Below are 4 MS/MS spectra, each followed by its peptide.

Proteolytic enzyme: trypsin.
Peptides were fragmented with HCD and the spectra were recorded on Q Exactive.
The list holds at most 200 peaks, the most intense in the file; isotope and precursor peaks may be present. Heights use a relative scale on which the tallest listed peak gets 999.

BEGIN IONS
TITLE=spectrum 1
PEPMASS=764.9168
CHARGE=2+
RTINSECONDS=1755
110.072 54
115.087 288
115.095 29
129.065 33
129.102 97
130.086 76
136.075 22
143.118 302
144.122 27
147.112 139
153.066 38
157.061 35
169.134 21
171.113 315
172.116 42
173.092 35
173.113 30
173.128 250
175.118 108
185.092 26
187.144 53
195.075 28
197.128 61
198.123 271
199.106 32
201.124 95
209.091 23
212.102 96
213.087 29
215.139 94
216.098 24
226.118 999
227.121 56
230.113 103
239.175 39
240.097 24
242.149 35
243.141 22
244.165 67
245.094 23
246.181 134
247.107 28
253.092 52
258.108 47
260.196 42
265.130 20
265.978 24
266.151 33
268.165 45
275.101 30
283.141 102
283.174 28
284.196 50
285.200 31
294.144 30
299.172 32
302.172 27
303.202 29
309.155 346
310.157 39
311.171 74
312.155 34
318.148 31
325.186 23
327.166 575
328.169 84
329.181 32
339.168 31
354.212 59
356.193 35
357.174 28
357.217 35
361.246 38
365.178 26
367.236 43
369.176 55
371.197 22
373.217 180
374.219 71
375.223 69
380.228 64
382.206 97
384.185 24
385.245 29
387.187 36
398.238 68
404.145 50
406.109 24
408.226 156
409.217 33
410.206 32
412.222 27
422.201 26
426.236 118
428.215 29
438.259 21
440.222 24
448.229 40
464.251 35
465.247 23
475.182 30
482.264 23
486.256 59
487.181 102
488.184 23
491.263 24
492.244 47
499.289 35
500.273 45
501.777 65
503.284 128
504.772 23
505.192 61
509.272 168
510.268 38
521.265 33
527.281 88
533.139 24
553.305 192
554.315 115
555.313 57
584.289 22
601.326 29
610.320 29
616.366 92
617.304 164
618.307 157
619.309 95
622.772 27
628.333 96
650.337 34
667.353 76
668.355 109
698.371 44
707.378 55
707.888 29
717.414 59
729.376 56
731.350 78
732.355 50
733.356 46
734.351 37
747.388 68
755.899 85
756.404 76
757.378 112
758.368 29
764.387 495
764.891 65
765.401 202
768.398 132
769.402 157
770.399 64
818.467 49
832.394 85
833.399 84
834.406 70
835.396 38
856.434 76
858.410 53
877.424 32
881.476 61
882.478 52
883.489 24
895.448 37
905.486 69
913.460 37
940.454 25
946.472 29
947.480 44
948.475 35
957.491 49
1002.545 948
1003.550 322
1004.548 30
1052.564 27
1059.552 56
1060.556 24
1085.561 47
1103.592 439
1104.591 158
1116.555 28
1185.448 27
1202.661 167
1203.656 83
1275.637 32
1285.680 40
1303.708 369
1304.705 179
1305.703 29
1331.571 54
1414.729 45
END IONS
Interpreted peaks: 147.112 y1, 246.181 y2, 503.284 y4, 616.366 y5, 717.414 y6, 818.467 y7, 905.486 y8, 1002.545 y9, 501.777 y9 2+, 1103.592 y10, 1202.661 y11, 1303.708 y12, 226.118 b2, 327.166 b3, 426.236 b4, 527.281 b5, 913.460 b9, 129.102 y1-H2O, 130.086 y1-NH3, 357.217 y3-H2O, 486.256 y4-NH3, 1414.729 y13-NH3, 707.378 y13-H2O 2+, 209.091 b2-NH3, 309.155 b3-H2O, 408.226 b4-H2O, 509.272 b5-H2O, 895.448 b9-H2O, 198.123 a2, 299.172 a3, 398.238 a4, 499.289 a5, 171.113 TP-CO internal, 173.128 TV-CO internal, 185.092 PS internal, 187.144 TL-CO internal, 197.128 TL-H2O internal, 199.106 TP internal, 201.124 TV internal, 212.102 QT-H2O internal, 215.139 TL internal, 230.113 QT internal, 240.097 QE-H2O internal, 242.149 LQ internal, 258.108 QE internal, 302.172 TVT internal, 311.171 QTV-H2O internal, 329.181 QTV internal, 339.168 QEV-H2O internal, 357.174 QEV internal, 387.187 TPST internal, 500.273 PSTTL internal, 628.333 PSTTLQ internal, 172.116 TP-CO internal isotope, 227.121 b2 isotope, 310.157 b3-H2O isotope, 328.169 b3 isotope, 1003.550 y9 isotope, 1004.548 y9 2nd isotope, 1104.591 y10 isotope, 1203.656 y11 isotope, 1304.705 y12 isotope, 1305.703 y12 2nd isotope
Candidates, best first:
- PQTVTPSTTLQEVK	confident, 99%
Mods: none; Molecular formula: C66H113N17O24; Theoretical neutral mass: 1527.8144 Da; Precursor error: +3.0 ppm; Stretches of unproven order: P1-Q2, Q11-E12

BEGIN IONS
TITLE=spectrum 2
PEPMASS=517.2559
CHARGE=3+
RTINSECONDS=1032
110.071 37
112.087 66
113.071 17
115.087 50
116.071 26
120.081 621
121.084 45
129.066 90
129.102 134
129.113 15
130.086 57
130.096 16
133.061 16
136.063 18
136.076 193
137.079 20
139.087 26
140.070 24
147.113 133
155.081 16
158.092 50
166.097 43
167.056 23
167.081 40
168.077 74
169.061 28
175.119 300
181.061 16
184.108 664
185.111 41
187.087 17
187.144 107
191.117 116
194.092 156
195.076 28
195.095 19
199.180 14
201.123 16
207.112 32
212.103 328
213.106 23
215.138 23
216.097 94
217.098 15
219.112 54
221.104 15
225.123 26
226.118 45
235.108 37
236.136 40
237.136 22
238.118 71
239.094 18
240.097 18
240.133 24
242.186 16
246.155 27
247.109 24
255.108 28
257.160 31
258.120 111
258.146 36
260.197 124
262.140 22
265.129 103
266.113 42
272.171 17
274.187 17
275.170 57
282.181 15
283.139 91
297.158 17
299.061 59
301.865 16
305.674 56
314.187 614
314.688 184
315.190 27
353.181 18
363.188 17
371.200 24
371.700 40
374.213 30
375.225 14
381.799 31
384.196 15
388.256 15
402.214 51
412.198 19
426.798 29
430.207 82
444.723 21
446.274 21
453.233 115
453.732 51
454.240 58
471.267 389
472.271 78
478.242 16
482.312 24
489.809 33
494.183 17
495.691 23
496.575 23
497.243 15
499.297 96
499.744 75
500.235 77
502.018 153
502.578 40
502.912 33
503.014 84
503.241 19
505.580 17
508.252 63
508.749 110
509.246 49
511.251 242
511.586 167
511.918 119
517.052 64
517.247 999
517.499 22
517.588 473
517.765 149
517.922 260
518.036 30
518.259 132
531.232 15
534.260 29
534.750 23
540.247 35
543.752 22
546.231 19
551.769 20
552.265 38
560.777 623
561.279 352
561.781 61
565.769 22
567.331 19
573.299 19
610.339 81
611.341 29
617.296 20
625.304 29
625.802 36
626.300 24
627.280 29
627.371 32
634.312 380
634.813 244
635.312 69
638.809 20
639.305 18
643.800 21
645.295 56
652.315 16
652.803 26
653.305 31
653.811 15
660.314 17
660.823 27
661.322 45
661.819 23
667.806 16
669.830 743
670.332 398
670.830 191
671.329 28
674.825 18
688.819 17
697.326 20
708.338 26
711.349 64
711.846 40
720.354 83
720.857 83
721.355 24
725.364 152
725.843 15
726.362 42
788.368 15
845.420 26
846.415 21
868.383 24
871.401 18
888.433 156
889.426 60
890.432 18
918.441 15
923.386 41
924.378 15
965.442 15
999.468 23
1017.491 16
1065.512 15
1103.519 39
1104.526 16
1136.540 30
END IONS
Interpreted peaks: 175.119 y1, 246.155 y2, 374.213 y3, 471.267 y4, 236.136 y4 2+, 627.371 y5, 314.187 y5 2+, 371.700 y6 2+, 453.233 y7 2+, 560.777 y9 2+, 634.312 y10 2+, 669.830 y11 2+, 711.349 y12 2+, 212.103 b2, 283.139 b3, 430.207 b4, 645.295 b6, 923.386 b8, 540.247 b9 2+, 652.803 b11 2+, 158.092 y1-NH3, 610.339 y5-NH3, 305.674 y5-NH3 2+, 725.364 y6-NH3, 363.188 y6-NH3 2+, 888.433 y7-NH3, 444.723 y7-NH3 2+, 508.252 y8-H2O 2+, 508.749 y8-NH3 2+, 1103.519 y9-NH3, 551.769 y9-H2O 2+, 552.265 y9-NH3 2+, 625.304 y10-H2O 2+, 625.802 y10-NH3 2+, 660.823 y11-H2O 2+, 661.322 y11-NH3 2+, 194.092 b2-H2O, 195.076 b2-NH3, 265.129 b3-H2O, 266.113 b3-NH3, 412.198 b4-H2O, 643.800 b11-H2O 2+, 184.108 a2, 402.214 a4, 511.251 precursor-H2O 3+, 155.081 T[Dehydrated]A internal, 191.117 AF-CO internal, 207.112 FS-CO internal, 216.097 SQ internal, 217.098 FS-H2O internal, 219.112 AF internal, 226.118 PQ internal, 235.108 FS internal, 297.158 PQA internal, 494.183 SQYD internal, 497.243 DRPQ internal, 112.087 imm(R-NH3), 120.081 imm(F), 129.113 imm(R), 136.076 imm(Y), 121.084 imm(F) isotope, 137.079 imm(Y) isotope, 185.111 a2 isotope, 195.095 b2-H2O isotope, 213.106 b2 isotope, 314.688 y5 2+ isotope, 315.190 y5 2+ 2nd isotope, 453.732 y7 2+ isotope, 472.271 y4 isotope, 511.586 precursor-H2O 3+ isotope, 511.918 precursor-H2O 3+ 2nd isotope, 561.279 y9 2+ isotope, 561.781 y9 2+ 2nd isotope, 611.341 y5-NH3 isotope, 626.300 y10-NH3 2+ isotope, 634.813 y10 2+ isotope, 635.312 y10 2+ 2nd isotope, 653.305 b11 2+ isotope, 653.811 b11 2+ 2nd isotope, 661.819 y11-NH3 2+ isotope, 670.332 y11 2+ isotope, 670.830 y11 2+ 2nd isotope, 671.329 y11 2+ 3rd isotope, 711.846 y12 2+ isotope, 726.362 y6-NH3 isotope, 1104.526 y9-NH3 isotope
Candidates, best first:
- QT[Dehydrated]AFSQYDRPQAR	fairly confident, 90%
Mods: dehydration on T2; Molecular formula: C67H100N22O21; Theoretical neutral mass: 1548.7433 Da; Precursor error: +1.6 ppm; Stretches of unproven order: S5-Q6

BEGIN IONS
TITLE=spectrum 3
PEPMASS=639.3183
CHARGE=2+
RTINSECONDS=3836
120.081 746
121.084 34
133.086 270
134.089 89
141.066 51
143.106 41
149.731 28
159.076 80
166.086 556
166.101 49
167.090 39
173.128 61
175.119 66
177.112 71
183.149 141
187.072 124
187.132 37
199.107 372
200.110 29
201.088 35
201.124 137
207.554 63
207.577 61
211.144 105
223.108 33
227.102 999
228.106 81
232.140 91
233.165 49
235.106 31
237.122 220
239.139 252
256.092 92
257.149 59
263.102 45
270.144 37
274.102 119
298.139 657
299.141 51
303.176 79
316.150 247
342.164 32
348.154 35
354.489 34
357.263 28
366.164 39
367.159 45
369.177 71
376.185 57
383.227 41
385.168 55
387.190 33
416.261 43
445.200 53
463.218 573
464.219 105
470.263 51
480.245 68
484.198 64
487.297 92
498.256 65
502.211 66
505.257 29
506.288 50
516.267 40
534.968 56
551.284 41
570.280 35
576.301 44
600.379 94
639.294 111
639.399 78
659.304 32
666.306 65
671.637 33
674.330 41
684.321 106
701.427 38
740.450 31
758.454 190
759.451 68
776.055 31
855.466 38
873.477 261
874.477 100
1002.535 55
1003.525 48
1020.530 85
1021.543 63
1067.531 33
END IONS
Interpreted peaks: 166.086 y1, 237.122 y2, 366.164 y3, 463.218 y4, 576.301 y5, 187.072 b2, 274.102 b3, 387.190 b4, 502.211 b5, 348.154 y3-H2O, 445.200 y4-H2O, 256.092 b3-H2O, 369.177 b4-H2O, 484.198 b5-H2O, 684.321 b7-H2O, 159.076 a2, 298.139 PEA internal, 316.150 SLD internal, 120.081 imm(F), 121.084 imm(F) isotope, 167.090 y1 isotope, 299.141 PEA internal isotope, 464.219 y4 isotope
Candidates, best first:
- GESLDSLIPEAF	confident, 99%
Mods: none; Molecular formula: C57H88N12O21; Theoretical neutral mass: 1276.6187 Da; Precursor error: +2.6 ppm; Stretches of unproven order: G1-E2, S6-L7

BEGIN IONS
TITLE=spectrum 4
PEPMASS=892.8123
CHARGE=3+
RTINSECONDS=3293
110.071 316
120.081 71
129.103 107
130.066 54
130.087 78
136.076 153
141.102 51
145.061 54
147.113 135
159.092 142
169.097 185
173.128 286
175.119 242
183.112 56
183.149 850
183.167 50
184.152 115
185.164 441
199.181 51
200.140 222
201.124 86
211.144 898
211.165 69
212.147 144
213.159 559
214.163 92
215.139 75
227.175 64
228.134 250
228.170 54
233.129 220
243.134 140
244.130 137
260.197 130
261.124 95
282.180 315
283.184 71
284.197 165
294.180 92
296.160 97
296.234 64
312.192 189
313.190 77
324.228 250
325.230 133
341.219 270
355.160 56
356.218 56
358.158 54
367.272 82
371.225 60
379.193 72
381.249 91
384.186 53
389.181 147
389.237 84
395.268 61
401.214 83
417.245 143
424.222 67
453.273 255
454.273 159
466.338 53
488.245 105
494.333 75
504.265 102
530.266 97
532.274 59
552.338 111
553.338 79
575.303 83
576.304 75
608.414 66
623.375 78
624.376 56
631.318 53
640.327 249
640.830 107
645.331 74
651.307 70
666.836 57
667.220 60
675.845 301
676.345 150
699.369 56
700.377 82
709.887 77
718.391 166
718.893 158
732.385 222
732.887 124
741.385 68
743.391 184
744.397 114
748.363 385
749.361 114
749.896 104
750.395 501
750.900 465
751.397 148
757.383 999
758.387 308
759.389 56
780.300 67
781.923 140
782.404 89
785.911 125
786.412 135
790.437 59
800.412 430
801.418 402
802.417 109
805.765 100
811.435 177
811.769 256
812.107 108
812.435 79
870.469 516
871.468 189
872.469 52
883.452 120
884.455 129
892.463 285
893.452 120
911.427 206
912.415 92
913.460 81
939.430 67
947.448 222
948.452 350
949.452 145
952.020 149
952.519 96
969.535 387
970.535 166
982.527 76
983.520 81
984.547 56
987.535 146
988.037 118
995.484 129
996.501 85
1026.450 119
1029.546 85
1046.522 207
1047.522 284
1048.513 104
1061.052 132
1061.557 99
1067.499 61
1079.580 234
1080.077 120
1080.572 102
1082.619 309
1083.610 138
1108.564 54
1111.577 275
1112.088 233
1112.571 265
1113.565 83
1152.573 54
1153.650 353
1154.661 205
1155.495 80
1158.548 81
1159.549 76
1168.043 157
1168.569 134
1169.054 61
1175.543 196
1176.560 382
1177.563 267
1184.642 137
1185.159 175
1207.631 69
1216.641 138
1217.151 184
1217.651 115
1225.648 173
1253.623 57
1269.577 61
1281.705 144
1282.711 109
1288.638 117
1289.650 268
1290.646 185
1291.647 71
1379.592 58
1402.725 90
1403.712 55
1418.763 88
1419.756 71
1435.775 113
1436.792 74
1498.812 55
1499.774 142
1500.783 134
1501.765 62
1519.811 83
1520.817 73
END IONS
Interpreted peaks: 175.119 y1, 417.245 y3, 532.274 y4, 757.383 y6, 379.193 y6 2+, 870.469 y7, 969.535 y8, 1082.619 y9, 1153.650 y10, 1281.705 y11, 1418.763 y12, 709.887 y12 2+, 1519.811 y13, 952.020 y17 2+, 987.535 y18 2+, 1061.052 y19 2+, 1111.577 y20 2+, 1216.641 y22 2+, 811.435 y22 3+, 145.061 b2, 244.130 b3, 1079.580 y20-CH4SO 2+, 1184.642 y22-CH4SO 2+, 1207.631 y22-H2O 2+, 284.197 ALV internal, 294.180 PLT-H2O internal, 312.192 PLT internal, 358.158 DIE internal, 389.181 M[Oxidation]AGL internal, 110.071 imm(H), 758.387 y6 isotope, 759.389 y6 2nd isotope, 811.769 y22 3+ isotope, 812.107 y22 3+ 2nd isotope, 812.435 y22 3+ 3rd isotope, 871.468 y7 isotope, 872.469 y7 2nd isotope, 952.519 y17 2+ isotope, 970.535 y8 isotope, 988.037 y18 2+ isotope, 1061.557 y19 2+ isotope, 1080.077 y20-CH4SO 2+ isotope, 1080.572 y20-CH4SO 2+ 2nd isotope, 1112.088 y20 2+ isotope, 1154.661 y10 isotope, 1217.151 y22 2+ isotope, 1217.651 y22 2+ 2nd isotope, 1282.711 y11 isotope, 1419.756 y12 isotope, 1520.817 y13 isotope
Candidates, best first:
- SGVPLTM[Oxidation]AGLNVTHQALVLPQDIER with an M+1 precursor	confident, 99%
Mods: oxidation on M7; Molecular formula: C116H195N33O37S; Theoretical neutral mass: 2674.4112 Da; Stretches of unproven order: S1-G2, P4-L5, G9-V12, P20-Q21, I23-E24